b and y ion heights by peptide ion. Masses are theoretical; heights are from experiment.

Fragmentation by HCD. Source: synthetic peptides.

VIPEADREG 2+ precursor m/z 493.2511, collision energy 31
213.160 70 b2
361.183 20 y3
387.175 999 y7++
476.210 10 y4
547.247 160 y5
676.290 120 y6
773.342 360 y7

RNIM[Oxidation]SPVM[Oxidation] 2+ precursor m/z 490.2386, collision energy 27
166.053 999 y1
265.122 50 y2
266.139 20 b4++
271.151 20 b2
309.655 50 b5++
358.181 40 b6++
362.174 210 y3
384.235 40 b3
407.716 20 b7++
449.206 100 y4
531.271 160 b4
618.303 500 b5
715.356 20 b6
814.424 929 b7

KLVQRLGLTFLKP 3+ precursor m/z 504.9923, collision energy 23
116.071 120 y1
242.186 10 b2
505.329 999 b9++
578.864 30 b10++
635.406 120 b11++
636.395 40 y11++
692.937 40 y12++
699.453 170 b12++

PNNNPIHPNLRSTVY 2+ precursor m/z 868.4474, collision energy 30
212.103 170 b2
326.146 160 b3
440.189 230 b4
537.242 40 b5
543.788 90 y9++
625.330 40 y5
634.336 20 b11++
648.857 140 y11++
650.326 100 b6
705.878 170 y12++
728.376 90 b13++
738.414 30 y6
762.900 120 y13++
777.910 200 b14++
787.385 220 b7
852.457 40 y7
949.510 999 y8
1086.569 440 y9
1199.653 70 y10
1296.706 480 y11
1410.749 120 y12
1524.792 40 y13

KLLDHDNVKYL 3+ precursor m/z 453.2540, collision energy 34
132.102 692 y1
242.186 77 b2
295.165 999 y2
304.182 115 b5++
355.270 77 b3
361.695 154 b6++
418.717 231 b7++
423.260 307 y3
444.732 231 y7++
468.251 154 b8++
470.297 192 b4
502.246 192 y8++
522.329 38 y4
532.298 154 b9++
558.788 346 y9++
607.356 77 b5
613.830 77 b10++
615.330 231 y10++
636.372 77 y5
722.383 38 b6
751.398 77 y6
836.426 77 b7
935.495 307 b8
1003.484 77 y8

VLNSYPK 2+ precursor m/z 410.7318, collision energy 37
147.113 130 y1
213.160 60 b2
244.166 999 y2
407.229 90 y3
494.261 50 y4
608.304 140 y5
721.388 70 y6

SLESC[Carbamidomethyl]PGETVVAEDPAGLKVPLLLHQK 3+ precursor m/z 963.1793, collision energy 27
201.123 220 b2
275.171 20 y2
330.166 150 b3
412.230 60 y3
417.198 70 b4
525.314 20 y4
577.229 80 b5
638.398 10 y5
707.451 130 y13++
764.964 30 y14++
829.485 30 y15++
848.535 110 y7
860.345 20 b8
865.004 100 y16++
914.538 110 y17++
947.604 30 y8
1014.596 140 y19++
1060.462 10 b10
1075.699 20 y9
1079.118 40 y20++
1107.628 70 y21++
1156.155 999 y22++
1236.170 80 y23++
1245.804 10 y11
1279.686 140 y24++
1344.207 50 y25++
1413.894 100 y13
1528.921 10 y14
1657.964 10 y15
1729.001 20 y16

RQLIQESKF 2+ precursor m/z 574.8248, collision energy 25
166.086 60 y1
285.167 20 b2
294.181 190 y2
320.200 30 b5++
381.213 270 y3
384.722 40 b6++
398.251 80 b3
428.238 40 b7++
492.285 130 b8++
510.256 70 y4
511.335 310 b4
638.314 50 y5
639.394 330 b5
751.398 50 y6
768.436 779 b6
855.468 999 b7
864.483 10 y7
983.563 90 b8
992.541 20 y8

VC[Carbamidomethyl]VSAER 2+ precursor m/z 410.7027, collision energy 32
175.119 270 y1
260.106 280 b2
304.162 30 y2
361.169 70 y6++
375.199 70 y3
462.231 609 y4
561.299 999 y5
721.330 470 y6

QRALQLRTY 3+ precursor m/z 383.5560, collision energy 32
182.081 509 y1
283.129 110 y2
285.167 220 b2
356.204 370 b3
439.230 340 y3
469.288 569 b4
552.314 999 y4
597.347 90 b5
680.373 330 y5
864.494 60 y7